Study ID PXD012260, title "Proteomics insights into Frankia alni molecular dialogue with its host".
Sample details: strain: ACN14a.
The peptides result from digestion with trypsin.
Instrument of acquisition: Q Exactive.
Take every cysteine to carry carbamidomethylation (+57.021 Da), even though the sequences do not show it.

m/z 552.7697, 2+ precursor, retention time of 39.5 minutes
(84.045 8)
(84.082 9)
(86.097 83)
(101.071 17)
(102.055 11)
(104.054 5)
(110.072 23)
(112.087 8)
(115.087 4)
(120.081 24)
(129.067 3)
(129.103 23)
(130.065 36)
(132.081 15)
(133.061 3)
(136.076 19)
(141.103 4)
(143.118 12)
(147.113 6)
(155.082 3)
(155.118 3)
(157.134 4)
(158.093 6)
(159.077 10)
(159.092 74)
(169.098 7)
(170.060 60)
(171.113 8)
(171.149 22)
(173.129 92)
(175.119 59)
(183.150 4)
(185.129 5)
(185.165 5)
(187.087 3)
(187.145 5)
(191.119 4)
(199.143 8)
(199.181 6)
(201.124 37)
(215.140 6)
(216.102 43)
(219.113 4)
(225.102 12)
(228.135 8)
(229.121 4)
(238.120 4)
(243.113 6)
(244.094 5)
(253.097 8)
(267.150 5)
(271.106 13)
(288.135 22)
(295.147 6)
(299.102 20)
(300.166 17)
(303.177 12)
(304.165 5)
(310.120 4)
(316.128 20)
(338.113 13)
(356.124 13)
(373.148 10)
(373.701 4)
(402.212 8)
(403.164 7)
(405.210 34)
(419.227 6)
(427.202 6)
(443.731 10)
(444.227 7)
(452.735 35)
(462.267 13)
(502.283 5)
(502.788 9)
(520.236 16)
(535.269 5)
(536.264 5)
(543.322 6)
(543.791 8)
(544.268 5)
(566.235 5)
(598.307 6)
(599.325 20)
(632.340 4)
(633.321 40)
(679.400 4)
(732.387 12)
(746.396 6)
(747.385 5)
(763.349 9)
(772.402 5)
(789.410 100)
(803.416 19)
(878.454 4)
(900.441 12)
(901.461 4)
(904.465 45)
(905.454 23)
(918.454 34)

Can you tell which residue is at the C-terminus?
It is arginine (R).

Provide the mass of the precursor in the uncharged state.
1103.525 Da. Working: subtract the proton mass 1.00728 from the m/z, then multiply by 2.

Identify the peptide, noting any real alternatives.
1. WEGVLDTER: 0.99

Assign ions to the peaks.
m/z 789.410: y(7)
m/z 86.097: imm L/I
m/z 159.092: imm W
m/z 175.119: y(1)
m/z 633.321: y(5)
m/z 918.454: y(8)
m/z 405.210: y(3)
m/z 288.135: a(2)
m/z 316.128: b(2)
m/z 520.236: y(4)
m/z 732.387: y(6)
m/z 900.441: y(8)-H2O
m/z 102.055: imm E
m/z 373.148: b(3)
m/z 84.045: imm E-H2O
m/z 112.087: imm R-NH3
m/z 158.093: y(1)-NH3
m/z 304.165: y(2)